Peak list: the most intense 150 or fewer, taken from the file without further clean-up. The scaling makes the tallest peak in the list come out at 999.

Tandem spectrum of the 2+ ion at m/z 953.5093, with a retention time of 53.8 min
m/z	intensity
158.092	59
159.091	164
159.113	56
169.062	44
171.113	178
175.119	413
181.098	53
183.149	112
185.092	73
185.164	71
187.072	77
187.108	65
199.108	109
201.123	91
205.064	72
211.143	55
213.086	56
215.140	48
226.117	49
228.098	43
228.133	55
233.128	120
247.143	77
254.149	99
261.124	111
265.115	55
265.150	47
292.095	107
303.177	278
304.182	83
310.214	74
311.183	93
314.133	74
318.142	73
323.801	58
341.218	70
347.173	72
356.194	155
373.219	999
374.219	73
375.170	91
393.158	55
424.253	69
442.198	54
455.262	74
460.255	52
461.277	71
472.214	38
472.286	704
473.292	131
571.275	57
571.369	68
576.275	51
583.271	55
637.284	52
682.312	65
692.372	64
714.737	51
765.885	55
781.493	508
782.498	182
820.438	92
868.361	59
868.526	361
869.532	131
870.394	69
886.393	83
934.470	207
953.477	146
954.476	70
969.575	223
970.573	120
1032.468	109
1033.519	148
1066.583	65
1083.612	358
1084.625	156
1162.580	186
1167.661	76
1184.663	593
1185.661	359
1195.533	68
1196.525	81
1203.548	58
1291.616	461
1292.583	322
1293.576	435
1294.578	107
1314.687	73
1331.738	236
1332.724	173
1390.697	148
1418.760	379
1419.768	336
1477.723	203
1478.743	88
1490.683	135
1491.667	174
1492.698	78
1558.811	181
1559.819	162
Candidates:
  GLIGM[Oxidation]SFTNTSPLVVPTR, confident, 99%
Elemental formula: C84H140N22O26S
Monoisotopic mass: 1905.0030 Da
Error: +0.6 ppm
Cleavages seen: 12 of 17
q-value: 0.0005
Observed mass: 1905.004 Da
Peak assignments:
- y1-NH3, 158.092
- b2, 171.113
- y1, 175.119
- internal-PT-H2O, 181.098
- internal-PL-CO, 183.149
- internal-SP, 185.092
- internal-PT, 199.108
- internal-GM[Oxidation], 205.064
- internal-PL, 211.143
- internal-GM[Oxidation]S, 292.095
- internal-PLV, 310.214
- b4, 341.218
- y3-NH3, 356.194
- y3, 373.219
- y3 iso1, 374.219
- b5-CH4SO, 424.253
- y4-NH3, 455.262
- y4, 472.286
- y4 iso1, 473.292
- y7, 781.493
- y7 iso1, 782.498
- y8, 868.526
- y8 iso1, 869.532
- y9, 969.575
- y9 iso1, 970.573
- y10-NH3, 1066.583
- y10, 1083.612
- y11, 1184.663
- y11 iso1, 1185.661
- y12, 1331.738
- y13, 1418.760
- y13 iso1, 1419.768
- y15-CH4SO, 1558.811
- y15-CH4SO iso1, 1559.819

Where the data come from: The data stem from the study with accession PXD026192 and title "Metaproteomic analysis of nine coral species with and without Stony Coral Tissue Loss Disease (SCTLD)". Experimental condition: organism: Meandrina meandrites; material: coral nubbin (tissue with skeleton). Digested with trypsin. Instrument = Orbitrap Fusion Lumos.